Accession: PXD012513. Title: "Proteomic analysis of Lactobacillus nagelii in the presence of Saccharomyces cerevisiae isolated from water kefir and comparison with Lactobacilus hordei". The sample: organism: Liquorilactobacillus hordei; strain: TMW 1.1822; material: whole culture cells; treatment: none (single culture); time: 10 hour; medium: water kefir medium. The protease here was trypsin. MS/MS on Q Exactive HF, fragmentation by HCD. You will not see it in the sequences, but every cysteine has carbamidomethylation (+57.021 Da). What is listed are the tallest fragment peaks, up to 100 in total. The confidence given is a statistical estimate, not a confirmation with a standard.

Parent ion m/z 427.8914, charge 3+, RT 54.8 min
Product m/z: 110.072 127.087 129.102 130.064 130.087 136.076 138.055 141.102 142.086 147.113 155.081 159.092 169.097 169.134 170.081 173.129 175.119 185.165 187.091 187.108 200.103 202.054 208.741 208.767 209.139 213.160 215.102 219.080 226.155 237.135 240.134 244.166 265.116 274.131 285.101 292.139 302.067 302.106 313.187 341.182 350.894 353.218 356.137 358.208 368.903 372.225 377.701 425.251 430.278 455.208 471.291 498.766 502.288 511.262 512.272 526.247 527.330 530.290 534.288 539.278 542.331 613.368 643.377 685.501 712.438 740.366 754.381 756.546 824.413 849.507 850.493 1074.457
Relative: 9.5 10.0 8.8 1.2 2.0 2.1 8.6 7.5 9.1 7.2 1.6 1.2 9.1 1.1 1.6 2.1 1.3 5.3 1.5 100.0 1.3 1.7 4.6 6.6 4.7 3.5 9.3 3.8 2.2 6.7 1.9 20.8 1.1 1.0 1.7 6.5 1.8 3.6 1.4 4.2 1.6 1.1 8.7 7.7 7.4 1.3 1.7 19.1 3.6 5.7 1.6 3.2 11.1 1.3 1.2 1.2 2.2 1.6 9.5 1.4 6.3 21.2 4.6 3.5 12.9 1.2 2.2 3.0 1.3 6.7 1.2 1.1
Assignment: DVAM(ox)HVAAINPK
Est. probability: 99%
Also possible: n/a
Modified residues: oxidation on M4
Monoisotopic mass: 1280.6547 Da
Mass error: -1.8 ppm
Explained intensity: 66%
Backbone bonds with an ion: 10 of 11
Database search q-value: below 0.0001
Precursor neutral mass: 1280.652 Da
Residues whose order the peaks leave open: D1-V2
Labelled peaks:
ion	m/z
imm. H	110.072
y1-H2O	129.102
y1-NH3	130.087
y1	147.113
a2	187.108
int. HV-CO	209.139
b2	215.102
int. AM(ox)	219.080
y2-H2O	226.155
int. HV	237.135
y2	244.166
int. M(ox)H	285.101
y3-NH3	341.182
int. AM(ox)H	356.137
y3	358.208
y8²⁺	425.251
int. VAM(ox)H	455.208
y4	471.291
y9²⁺	498.766
y10-CH4SO²⁺	502.288
y10²⁺	534.288
y5	542.331
y6	613.368
y7	712.438